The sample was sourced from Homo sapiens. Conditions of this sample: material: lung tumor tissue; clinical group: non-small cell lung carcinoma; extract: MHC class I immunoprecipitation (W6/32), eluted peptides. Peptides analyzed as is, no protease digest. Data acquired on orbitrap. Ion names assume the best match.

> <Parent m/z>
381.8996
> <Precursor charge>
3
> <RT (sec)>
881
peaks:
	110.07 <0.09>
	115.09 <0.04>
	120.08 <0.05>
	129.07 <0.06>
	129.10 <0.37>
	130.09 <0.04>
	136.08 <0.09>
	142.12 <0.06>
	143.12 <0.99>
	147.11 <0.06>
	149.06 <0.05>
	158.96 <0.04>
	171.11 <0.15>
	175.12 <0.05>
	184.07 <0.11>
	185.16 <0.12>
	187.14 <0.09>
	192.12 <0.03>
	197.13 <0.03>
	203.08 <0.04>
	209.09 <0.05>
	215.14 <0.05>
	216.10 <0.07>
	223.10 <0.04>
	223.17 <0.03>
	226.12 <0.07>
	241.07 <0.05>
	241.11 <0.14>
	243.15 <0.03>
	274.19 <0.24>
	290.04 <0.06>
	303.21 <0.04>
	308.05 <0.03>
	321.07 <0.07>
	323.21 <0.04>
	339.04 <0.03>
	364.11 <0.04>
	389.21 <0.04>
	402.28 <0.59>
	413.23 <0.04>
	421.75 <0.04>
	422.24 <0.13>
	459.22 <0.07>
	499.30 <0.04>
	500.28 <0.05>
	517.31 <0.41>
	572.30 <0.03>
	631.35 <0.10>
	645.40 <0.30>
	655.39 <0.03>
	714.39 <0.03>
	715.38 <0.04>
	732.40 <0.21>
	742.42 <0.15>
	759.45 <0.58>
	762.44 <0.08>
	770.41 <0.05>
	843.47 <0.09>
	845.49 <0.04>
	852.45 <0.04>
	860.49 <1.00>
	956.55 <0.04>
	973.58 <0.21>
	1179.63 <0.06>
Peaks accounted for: 147.11 (y1 +K); 303.21 (y2 +R); 402.28 (y3 +V); 517.31 (y4 +D); 645.40 (y5 +K); 323.21 (y5(2+)); 759.45 (y6 +N); 860.49 (y7 +T); 973.58 (y8 +I); 171.11 (b2 +AV); 129.10 (y1-H2O); 130.09 (y1-NH3); 499.30 (y4-H2O); 500.28 (y4-NH3); 843.47 (y7-NH3); 421.75 (y7-H2O(2+)); 422.24 (y7-NH3(2+)); 956.55 (y8-NH3); 143.12 (a2); 187.14 (internal IT-CO); 197.13 (internal IT-H2O); 215.14 (internal IT); 216.10 (internal TN); 243.15 (internal NK); 459.22 (internal TNKD)
Leading candidate: AVITNKDVRK
Certainty: 99%
Precursor mass error: -0.2 ppm | Matched intensity: 68% | Bonds covered: 8 of 9 | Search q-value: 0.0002 | Protein match: Eukaryotic translation initiation factor 3 subunit E (EIF3E, P60228) | Location: 260-269 | Protein's organism: Homo sapiens | Stretches of unproven order: A1-V2